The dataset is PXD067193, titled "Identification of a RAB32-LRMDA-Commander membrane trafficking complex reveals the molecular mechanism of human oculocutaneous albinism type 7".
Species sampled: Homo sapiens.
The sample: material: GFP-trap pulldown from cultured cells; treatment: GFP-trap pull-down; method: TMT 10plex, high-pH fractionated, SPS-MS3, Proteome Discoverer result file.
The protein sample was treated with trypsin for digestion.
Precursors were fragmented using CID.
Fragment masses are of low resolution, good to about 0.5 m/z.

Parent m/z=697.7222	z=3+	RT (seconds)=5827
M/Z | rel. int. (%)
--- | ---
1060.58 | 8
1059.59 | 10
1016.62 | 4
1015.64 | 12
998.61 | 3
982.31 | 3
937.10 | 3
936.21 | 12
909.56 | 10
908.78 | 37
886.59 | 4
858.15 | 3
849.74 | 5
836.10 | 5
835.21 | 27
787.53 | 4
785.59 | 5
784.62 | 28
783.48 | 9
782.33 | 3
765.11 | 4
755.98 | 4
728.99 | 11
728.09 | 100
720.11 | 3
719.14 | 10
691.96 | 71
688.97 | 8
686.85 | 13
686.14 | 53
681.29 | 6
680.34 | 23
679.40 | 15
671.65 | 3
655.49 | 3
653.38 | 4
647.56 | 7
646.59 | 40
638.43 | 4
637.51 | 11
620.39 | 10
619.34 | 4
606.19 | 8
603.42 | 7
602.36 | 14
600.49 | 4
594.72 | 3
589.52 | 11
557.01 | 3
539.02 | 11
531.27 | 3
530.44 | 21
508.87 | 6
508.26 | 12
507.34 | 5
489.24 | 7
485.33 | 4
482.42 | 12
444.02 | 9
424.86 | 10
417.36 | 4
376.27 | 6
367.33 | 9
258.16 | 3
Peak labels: y(1)+ +K[TMT6plex] = 376.27; y(2)++ +K[TMT6plex] = 367.33; y(3)++ +D = 424.86; y(4)++ +D = 482.42; y(5)++ +L = 539.02; y(6)++ +T = 589.52; y(7)++ +N = 646.59; y(8)++ +Y = 728.09; y(9)++ +L = 784.62; y(10)++ +T = 835.21; y(11)++ +F = 908.78; y(12)++ +F = 982.31; b(8)+ = 1015.64; b(8)++ = 508.26; y(5)-NH3+ = 1059.59; y(8)-H2O++ = 719.14; b(2)-H2O+ = 258.16; b(5)-H2O+ = 619.34; b(5)-NH3+ = 620.39; b(5)+ or y(7)-H2O++ = 637.51; p-H2O+++ = 691.96; b(8)+ isotope = 1016.62; y(5)-NH3+ isotope = 1060.58
Putative peptide: QFFTLYNTLDDK[TMT6plex]K[TMT6plex]
Assignment confidence: 99%
Modifications: a TMT 6/10/11-plex tag on K12 and a TMT 6/10/11-plex tag on K13
Bond coverage: 12 of 12
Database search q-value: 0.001
Protein match: Coiled-coil domain-containing protein 93 (CCDC93, Q567U6)
Residues: 517-529
Protein's organism: Homo sapiens
Precursor neutral mass: 2090.145 Da